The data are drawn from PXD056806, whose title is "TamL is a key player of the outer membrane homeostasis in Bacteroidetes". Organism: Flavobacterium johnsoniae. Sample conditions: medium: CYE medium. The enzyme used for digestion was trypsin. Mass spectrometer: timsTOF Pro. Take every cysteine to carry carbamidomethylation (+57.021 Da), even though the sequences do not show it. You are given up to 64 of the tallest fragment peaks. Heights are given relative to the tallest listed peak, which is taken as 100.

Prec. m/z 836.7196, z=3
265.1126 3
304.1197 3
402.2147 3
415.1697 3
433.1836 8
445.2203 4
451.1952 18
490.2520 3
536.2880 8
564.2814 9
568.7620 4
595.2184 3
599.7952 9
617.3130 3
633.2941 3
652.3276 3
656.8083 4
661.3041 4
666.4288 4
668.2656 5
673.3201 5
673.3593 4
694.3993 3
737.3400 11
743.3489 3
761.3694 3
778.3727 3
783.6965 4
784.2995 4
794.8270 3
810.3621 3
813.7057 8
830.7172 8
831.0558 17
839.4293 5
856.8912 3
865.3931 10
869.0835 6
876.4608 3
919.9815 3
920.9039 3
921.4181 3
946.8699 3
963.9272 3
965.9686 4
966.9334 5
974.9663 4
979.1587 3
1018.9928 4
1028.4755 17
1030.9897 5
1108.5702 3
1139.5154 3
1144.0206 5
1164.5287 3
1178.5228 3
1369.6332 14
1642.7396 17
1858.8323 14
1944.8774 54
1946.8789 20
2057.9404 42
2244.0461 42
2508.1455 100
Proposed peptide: YTWLSQSSWGDTQEDTHITPR (0.90)
Mods: none | Theoretical neutral mass: 2507.1353 Da | Error: +0.7 ppm | Cleavages seen: 9 of 20 | Source protein: Iron complex outermembrane recepter protein (SAMN05444388_104265, A0A1M5MQV2) | Position in protein: 544-564 | Precursor neutral mass: 2507.137 Da | Order taken from the database: Y1-T2, S5-Q6, D11-E14, D15-R21
Fragment ions:
* 433.1836 = b3-18
* 451.1952 = b3
* 536.2880 = a4
* 564.2814 = b4
* 633.2941 = b5-18
* 656.8083 = y11^2+
* 761.3694 = b6-18
* 778.3727 = y13^2+
* 830.7172 = prec-18^3+
* 831.0558 = prec-17^3+
* 839.4293 = y7
* 856.8912 = y15-17^2+
* 865.3931 = y15^2+
* 920.9039 = y16-17^2+
* 963.9272 = y17-18^2+
* 1139.5154 = b9
* 1164.5287 = y20-17^2+
* 1178.5228 = b10-18
* 1369.6332 = y12
* 1642.7396 = y14
* 1944.8774 = y17
* 2057.9404 = y18
* 2244.0461 = y19
* 2508.1455 = prec